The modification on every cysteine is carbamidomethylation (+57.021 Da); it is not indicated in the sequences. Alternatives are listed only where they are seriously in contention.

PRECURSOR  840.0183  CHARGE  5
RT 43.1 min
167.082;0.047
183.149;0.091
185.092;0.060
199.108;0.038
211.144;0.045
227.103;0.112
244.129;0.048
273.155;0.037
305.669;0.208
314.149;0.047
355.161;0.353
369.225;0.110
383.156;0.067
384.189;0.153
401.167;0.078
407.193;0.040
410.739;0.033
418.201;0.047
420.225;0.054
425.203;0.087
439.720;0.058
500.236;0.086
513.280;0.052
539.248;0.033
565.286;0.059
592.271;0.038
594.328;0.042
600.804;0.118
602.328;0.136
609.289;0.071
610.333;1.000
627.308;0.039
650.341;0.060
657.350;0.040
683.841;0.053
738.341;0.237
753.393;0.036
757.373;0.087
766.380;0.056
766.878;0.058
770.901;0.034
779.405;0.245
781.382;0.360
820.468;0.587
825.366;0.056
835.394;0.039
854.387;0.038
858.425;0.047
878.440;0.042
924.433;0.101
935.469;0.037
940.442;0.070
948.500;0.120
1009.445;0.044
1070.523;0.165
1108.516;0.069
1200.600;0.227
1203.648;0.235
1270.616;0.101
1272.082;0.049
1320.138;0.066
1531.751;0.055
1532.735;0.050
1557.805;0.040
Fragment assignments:
* 167.082 = int PS-H2O
* 183.149 = int PL-CO
* 185.092 = int PS
* 199.108 = int PT
* 211.144 = int PL
* 227.103 = int EP
* 305.669 = y6++
* 355.161 = int PEQ
* 369.225 = y3
* 384.189 = int QPSA
* 401.167 = int EPSS
* 410.739 = y8++
* 420.225 = int PPPGA
* 425.203 = int PPTE
* 439.720 = b7++
* 500.236 = int PSSEV
* 513.280 = y5
* 539.248 = int PEQPS
* 565.286 = b10++
* 594.328 = int PSAQPL
* 600.804 = b11++
* 602.328 = y12++
* 609.289 = int PSPPTE
* 610.333 = y6
* 650.341 = b5
* 657.350 = y13-H2O++
* 683.841 = b13-H2O++
* 753.393 = a6
* 757.373 = b14-H2O++
* 766.380 = b14++
* 766.878 = b14++ isotope
* 779.405 = y15++
* 781.382 = b6
* 820.468 = y8
* 858.425 = b16++
* 878.440 = b7
* 1070.523 = b20++
* 1200.600 = b11
* 1203.648 = y12
* 1320.138 = b25++
* 1531.751 = b14
* 1557.805 = y15
Peptide call: LVHHYMPPPGAPSFPSPPTEPSSEVPEQPSAQPLPGSPPR [good, 90%]
Modifications: none
Calculated mass: 4195.0473 Da
Matched intensity: 80%
Protein: Suppressor of cytokine signaling 3 (SOCS3, O14543)
Protein positions: 123-162
Taxon: Homo sapiens
Observed mass: 4195.055 Da
Order taken from the database: L1-Y5, P8-G10, P12-F14, P15-S16, P17-E20, P21-V25, P26-Q28, P29-Q32, P33-L34, G36-S37, P38-R40

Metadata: The sample was sourced from Homo sapiens. Proteolysis was carried out with trypsin. Precursor fragmentation: HCD.